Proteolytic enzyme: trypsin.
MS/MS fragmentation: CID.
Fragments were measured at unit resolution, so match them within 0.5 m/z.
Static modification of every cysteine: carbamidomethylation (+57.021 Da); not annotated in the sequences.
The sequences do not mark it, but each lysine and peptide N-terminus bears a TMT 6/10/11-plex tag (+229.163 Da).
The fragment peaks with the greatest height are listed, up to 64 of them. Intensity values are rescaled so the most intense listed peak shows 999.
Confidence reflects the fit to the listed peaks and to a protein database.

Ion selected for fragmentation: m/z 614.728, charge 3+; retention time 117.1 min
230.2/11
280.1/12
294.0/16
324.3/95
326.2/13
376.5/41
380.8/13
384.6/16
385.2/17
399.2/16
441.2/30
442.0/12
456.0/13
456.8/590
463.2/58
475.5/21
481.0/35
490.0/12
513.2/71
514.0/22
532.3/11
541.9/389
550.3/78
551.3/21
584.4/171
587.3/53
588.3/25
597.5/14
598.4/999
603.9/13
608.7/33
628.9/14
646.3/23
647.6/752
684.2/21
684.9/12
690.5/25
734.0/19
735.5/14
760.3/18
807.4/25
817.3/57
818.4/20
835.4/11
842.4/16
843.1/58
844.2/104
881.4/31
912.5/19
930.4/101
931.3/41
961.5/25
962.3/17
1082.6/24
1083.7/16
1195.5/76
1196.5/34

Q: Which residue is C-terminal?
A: Residue: lysine (K).

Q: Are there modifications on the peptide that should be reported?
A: The answer is no.

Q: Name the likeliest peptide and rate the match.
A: KPLDIGLPSSK
Conf.: near certain

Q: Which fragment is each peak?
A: 324.3 [y4++], 456.8 [b4++], 463.2 [y2], 513.2 [b5++], 541.9 [b6++], 550.3 [y3], 551.3 [y3 iso1], 587.3 [b1], 588.3 [b1 iso1], 598.4 [b7++], 608.7 [precursor-H2O+++], 690.5 [b9++], 817.3 [y6], 818.4 [y6 iso1], 930.4 [y7], 931.3 [y7 iso1], 1082.6 [b6], 1083.7 [b6 iso1], 1195.5 [b7], 1196.5 [b7 iso1]

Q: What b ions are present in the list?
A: b1, b4, b5, b6, b7 and b9.

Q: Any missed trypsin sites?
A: Zero.

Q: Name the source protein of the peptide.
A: Glutamate receptor ionotropic, NMDA 2B (GRIN2B, Q13224, Homo sapiens), residues 1021 to 1031; it is shared, with other genes numbering 1.